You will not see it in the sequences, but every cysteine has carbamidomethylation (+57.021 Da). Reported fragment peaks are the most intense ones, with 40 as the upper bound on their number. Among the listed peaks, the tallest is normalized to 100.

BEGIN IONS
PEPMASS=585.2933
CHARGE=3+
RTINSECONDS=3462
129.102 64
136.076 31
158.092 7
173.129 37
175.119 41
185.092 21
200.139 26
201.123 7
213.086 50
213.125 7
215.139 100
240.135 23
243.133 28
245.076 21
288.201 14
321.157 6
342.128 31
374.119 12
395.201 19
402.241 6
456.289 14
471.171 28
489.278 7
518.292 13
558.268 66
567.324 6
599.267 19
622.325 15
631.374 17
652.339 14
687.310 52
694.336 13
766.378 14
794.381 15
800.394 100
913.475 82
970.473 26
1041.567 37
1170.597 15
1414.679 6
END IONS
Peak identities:
136.076 imm. Y
158.092 y1-17
175.119 y1
185.092 int PD-28
213.086 int PD
215.139 a2
243.133 b2
245.076 int DE
321.157 y2-17
342.128 int EPD
374.119 int DEE
395.201 y3
471.171 int EPDE
558.268 y4
599.267 int PDEEK
687.310 y5
800.394 y6
913.475 y7
1041.567 y8
1170.597 y9
1414.679 y11
Best candidate: LEPDEEKILEYGYR
Confidence: 99%
Elemental formula: C79H120N18O27; Monoisotopic mass: 1752.8570 Da; Precursor mass error: +0.6 ppm; Bond coverage: 10 of 13; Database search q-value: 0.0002; Precursor neutral mass: 1752.858 Da

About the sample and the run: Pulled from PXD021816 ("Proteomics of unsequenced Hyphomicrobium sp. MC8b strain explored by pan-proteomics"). Species sampled: Hyphomicrobium sp. MC8b. Sample details: strain: MC8b; material: cells; medium: mineral minimal medium; time: exponential phase; genome: PRJEB40967. Protease: trypsin. Spectra from Q Exactive HF.